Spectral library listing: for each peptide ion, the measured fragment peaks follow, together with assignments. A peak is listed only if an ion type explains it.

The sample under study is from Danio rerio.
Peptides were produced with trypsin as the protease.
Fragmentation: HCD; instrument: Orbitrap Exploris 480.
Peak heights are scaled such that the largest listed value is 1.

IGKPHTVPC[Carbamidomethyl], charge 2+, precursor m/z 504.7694
* 110.071 0.08 H immonium
* 133.043 0.02 C(cam) immonium
* 173.129 0.02 int. TV-CO
* 179.049 0.25 y1
* 186.124 0.08 int. GK
* 201.124 0.03 int. TV
* 235.119 0.12 int. PH
* 276.102 1.00 y2
* 317.689 0.03 b6++
* 318.155 0.05 int. PHT-H2O
* 336.167 0.04 int. PHT
* 375.170 0.02 y3
* 435.236 0.11 int. PHTV
* 533.322 0.03 b5
* 616.356 0.02 b6-H2O
* 634.371 0.03 b6
* 705.442 0.06 a7
* 710.329 0.05 y6
* 715.426 0.11 b7-H2O
* 733.438 0.17 b7
* 895.443 0.05 y8
ID confidence: near certain

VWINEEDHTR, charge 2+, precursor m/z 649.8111
* 110.071 0.25 H immonium
* 159.092 0.14 W immonium
* 175.120 0.11 y1
* 258.161 0.37 a2
* 286.155 0.65 b2
* 413.226 0.30 y3
* 528.251 0.11 y4
* 591.766 0.16 y9-NH3++
* 600.279 0.11 y9++
* 657.292 0.14 y5
* 786.338 0.22 y6
* 883.349 0.16 y7-NH3
* 900.380 0.89 y7
* 996.436 0.12 y8-NH3
* 1013.468 1.00 y8
ID confidence: near certain